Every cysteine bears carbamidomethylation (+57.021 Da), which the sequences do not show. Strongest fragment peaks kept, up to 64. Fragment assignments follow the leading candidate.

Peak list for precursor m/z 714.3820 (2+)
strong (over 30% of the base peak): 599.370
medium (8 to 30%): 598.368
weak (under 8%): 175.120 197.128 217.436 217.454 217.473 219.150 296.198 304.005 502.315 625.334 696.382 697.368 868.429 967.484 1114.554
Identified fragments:
* 625.334 = y5
* 868.429 = y7
* 967.484 = y8
* 1114.554 = y9
* 197.128 = b2-H2O
* 296.198 = b3-H2O
Proposed sequence: LTVFVQDPYFAK (prob. 0.90)
PTMs: none
Elemental formula: C70H102N14O18
Share of listed intensity explained: 7%
Bonds covered: 4 of 11
Source protein: 26S proteasome non-ATPase regulatory subunit 13 (psmd13, Q7ZU69)
Protein's organism: Danio rerio

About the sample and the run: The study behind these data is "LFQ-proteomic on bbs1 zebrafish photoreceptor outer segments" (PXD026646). Sample organism: Danio rerio. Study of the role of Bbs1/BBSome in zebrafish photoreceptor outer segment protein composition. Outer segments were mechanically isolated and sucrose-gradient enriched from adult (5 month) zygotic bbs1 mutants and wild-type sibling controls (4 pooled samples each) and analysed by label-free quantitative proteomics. Sample details: material: photoreceptor outer segments (retina); genotype: wild type sibling; time: adult, 5 months; extract: sucrose gradient enriched outer segments. Digest: trypsin. Fragmentation was carried out by HCD, with Q Exactive HF as the instrument.